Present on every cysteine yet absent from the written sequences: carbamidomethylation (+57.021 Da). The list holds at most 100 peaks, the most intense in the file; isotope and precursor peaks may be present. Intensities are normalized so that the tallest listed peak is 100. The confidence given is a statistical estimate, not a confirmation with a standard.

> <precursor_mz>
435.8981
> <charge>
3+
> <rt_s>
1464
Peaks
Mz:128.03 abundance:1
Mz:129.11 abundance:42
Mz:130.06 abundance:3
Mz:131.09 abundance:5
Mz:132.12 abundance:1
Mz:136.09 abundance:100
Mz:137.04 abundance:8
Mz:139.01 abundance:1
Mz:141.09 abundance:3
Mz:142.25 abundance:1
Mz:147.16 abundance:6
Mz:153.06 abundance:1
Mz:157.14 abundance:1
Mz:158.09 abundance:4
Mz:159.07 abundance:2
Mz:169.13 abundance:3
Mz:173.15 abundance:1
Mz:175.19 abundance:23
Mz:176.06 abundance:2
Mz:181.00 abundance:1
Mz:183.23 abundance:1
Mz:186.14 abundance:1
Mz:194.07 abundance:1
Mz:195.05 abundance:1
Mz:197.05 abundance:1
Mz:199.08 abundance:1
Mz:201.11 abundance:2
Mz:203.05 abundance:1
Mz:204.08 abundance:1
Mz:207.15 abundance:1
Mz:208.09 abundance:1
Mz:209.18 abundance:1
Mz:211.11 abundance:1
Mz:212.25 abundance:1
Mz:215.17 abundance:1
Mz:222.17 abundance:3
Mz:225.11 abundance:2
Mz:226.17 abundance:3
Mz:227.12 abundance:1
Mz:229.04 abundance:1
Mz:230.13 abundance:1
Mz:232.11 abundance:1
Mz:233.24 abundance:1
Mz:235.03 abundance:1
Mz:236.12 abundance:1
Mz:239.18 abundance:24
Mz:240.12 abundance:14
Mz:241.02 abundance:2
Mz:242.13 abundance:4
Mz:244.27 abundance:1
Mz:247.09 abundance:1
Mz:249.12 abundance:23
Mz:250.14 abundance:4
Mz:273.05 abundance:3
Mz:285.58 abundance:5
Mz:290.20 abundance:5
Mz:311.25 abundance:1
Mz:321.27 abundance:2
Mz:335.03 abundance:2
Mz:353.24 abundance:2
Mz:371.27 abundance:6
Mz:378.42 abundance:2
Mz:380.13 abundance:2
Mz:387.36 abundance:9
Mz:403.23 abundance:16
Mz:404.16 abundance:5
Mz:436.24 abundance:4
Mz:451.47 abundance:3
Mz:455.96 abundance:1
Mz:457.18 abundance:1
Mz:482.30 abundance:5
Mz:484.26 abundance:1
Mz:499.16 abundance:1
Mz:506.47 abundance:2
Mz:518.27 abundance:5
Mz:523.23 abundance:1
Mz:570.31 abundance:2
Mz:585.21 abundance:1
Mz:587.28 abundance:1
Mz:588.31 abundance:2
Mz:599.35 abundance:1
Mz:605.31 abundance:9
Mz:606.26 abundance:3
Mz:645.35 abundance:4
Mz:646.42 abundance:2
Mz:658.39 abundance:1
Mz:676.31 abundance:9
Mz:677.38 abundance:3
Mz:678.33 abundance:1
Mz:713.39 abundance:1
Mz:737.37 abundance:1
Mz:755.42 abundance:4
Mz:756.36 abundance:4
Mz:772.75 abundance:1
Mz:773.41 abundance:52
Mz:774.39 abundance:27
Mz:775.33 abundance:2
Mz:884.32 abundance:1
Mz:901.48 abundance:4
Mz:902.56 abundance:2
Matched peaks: 175.19 y1, 290.20 y2, 403.23 y3, 518.27 y4, 605.31 y5, 676.31 y6, 773.41 y7, 387.36 y7²⁺, 901.48 y8, 451.47 y8²⁺, 158.09 y1-NH3, 755.42 y7-H2O, 756.36 y7-NH3, 249.12 a2, 136.09 imm(Y), 404.16 y3 M+1, 606.26 y5 M+1, 677.38 y6 M+1, 774.39 y7 M+1, 902.56 y8 M+1
Top candidate: YLQKPASDIDR
Estimated confidence: 0.99
Calculated mass: 1304.6725 Da | Explained intensity: 58% | Backbone bonds with an ion: 8 of 10 | Protein: Oxidoreductase, aldo/keto reductase family (MSMEI_6564, I7FNY1) | Position in protein: 247-257 | Species: Mycolicibacterium smegmatis | Neutral mass: 1304.672 Da | Residues whose order the peaks leave open: Y1-Q3

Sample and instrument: This one is from Mycolicibacterium smegmatis. The digestion used trypsin. What were the spectra measured on? Orbitrap Fusion. The fragment scans are low resolution (about ±0.5 m/z).